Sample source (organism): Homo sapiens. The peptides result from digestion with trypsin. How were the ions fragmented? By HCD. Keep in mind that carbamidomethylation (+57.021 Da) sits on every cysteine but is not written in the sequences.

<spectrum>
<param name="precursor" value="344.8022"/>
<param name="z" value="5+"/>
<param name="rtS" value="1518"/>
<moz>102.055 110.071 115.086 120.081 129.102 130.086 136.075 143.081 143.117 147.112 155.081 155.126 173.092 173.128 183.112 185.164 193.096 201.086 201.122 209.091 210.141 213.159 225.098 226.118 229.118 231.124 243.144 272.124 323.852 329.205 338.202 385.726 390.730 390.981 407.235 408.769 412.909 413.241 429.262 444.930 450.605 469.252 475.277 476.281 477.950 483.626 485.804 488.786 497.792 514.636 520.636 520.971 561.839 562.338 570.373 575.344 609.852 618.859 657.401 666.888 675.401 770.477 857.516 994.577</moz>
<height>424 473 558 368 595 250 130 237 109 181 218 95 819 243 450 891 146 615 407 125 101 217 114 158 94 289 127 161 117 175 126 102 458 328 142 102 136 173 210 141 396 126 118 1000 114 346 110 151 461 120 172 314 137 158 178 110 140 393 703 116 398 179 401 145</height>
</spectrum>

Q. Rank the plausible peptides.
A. AAEVLNKHSLSGRPLK
Match probability: 99%
Close rivals: none close

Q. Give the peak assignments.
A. {"Imm-E": 102.055, "Imm-H": 110.071, "a2": 115.086, "y1-H2O": 129.102, "y1-NH3": 130.086, "b2": 143.081, "y1": 147.112, "b3": 272.124, "y6++": 329.205, "y11+++": 412.909, "y11+++ isotope": 413.241, "y8++": 429.262, "y12+++": 450.605, "y13+++": 483.626, "y9-H2O++": 488.786, "y9++": 497.792, "y10++": 561.839, "y10++ isotope": 562.338, "y5": 570.373, "y11-H2O++": 609.852, "y11++": 618.859, "y6": 657.401, "y12-NH3++": 666.888, "y12++": 675.401, "y8": 857.516, "y9": 994.577}